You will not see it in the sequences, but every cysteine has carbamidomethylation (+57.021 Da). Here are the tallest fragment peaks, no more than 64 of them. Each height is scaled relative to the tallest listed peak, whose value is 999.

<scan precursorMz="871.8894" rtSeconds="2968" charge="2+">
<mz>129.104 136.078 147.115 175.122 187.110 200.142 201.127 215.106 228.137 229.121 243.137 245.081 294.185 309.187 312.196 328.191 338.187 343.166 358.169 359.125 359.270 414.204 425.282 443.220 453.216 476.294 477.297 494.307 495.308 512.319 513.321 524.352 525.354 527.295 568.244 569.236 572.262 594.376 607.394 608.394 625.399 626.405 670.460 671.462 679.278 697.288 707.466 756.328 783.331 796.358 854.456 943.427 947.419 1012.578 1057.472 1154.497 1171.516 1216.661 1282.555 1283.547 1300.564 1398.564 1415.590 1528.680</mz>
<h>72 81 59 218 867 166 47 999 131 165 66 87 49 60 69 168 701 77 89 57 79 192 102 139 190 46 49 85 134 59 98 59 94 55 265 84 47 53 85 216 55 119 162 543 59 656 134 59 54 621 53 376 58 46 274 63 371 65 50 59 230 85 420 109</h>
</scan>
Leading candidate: DVLDENNFVEDDYR (near certain)
Modified residues: none
Elemental formula: C74H107N19O30
Mass error: +12.1 ppm
Share of listed intensity explained: 68%
Bonds covered: 12 of 13
Observed mass: 1741.764 Da
Fragment annotation: 175.12 [y1]; 338.19 [y2]; 453.22 [y3]; 568.24 [y4]; 697.29 [y5]; 796.36 [y6]; 943.43 [y7]; 1057.47 [y8]; 1171.52 [y9]; 1300.56 [y10]; 1415.59 [y11]; 1528.68 [y12]; 215.11 [b2]; 328.19 [b3]; 443.22 [b4]; 572.26 [b5]; 947.42 [b8]; 679.28 [y5-H2O]; 1154.50 [y9-NH3]; 1282.56 [y10-H2O]; 1398.56 [y11-NH3]; 756.33 [y12-NH3^2+]; 783.33 [b7-NH3]; 187.11 [a2]; 201.13 [int. LD-CO]; 229.12 [int. LD]; 245.08 [int. DE]; 359.13 [int. DEN]; 136.08 [immonium Y]; 1283.55 [y10-H2O 13C]

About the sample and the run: Sample details: material: bacterial cells; medium: meat simulation medium; time: exponential growth phase. Digestion protease: trypsin. Data were collected with HCD fragmentation on Q Exactive HF-X.